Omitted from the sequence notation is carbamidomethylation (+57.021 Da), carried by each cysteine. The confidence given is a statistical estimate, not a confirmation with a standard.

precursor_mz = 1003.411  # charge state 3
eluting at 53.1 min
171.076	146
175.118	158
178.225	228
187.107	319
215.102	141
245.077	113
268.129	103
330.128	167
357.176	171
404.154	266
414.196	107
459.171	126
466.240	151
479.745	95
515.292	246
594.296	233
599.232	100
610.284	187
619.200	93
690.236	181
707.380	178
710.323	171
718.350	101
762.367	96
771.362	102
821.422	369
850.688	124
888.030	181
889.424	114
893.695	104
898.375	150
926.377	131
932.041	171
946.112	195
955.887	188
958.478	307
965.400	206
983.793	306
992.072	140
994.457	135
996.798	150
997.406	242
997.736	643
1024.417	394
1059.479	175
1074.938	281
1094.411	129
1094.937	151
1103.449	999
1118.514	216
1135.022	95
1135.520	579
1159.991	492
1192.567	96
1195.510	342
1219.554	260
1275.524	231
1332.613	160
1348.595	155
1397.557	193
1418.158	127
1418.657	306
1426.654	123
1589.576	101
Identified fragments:
175.118	y1+
187.107	a2+
215.102	b2+
245.077	int(DE)
330.128	b3+
459.171	b4+
466.240	y4+
479.745	y8++
594.296	y5+
610.284	y10++
619.200	b5+
690.236	b6+
707.380	y6+
710.323	y12++
821.422	y7+
893.695	y23+++
898.375	y15++
932.041	y24+++
955.887	y16++
958.478	y8+
997.406	prec-H2O+++
997.736	prec-NH3+++
1024.417	y17++
1074.938	y18++
1094.937	y19-NH3++
1103.449	y19++
1118.514	y9+
1159.991	y20++
1195.510	y21++
1219.554	y10+
1275.524	y22++
1348.595	y11+
1397.557	y24++
1589.576	b14+
Matches:
#1 DVDECALGTHN[Deamidated]CSEAETCHNIQGSFR, 98%
Formula: C119H182N38O48S3 | Share of listed intensity explained: 62% | Bond coverage: 20 of 25

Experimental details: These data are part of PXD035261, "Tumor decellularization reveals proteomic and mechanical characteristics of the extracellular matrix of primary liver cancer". Sampled organism(s): Homo sapiens. Proteolysis: trypsin. Recorded with HCD fragmentation (instrument: Orbitrap Fusion Lumos).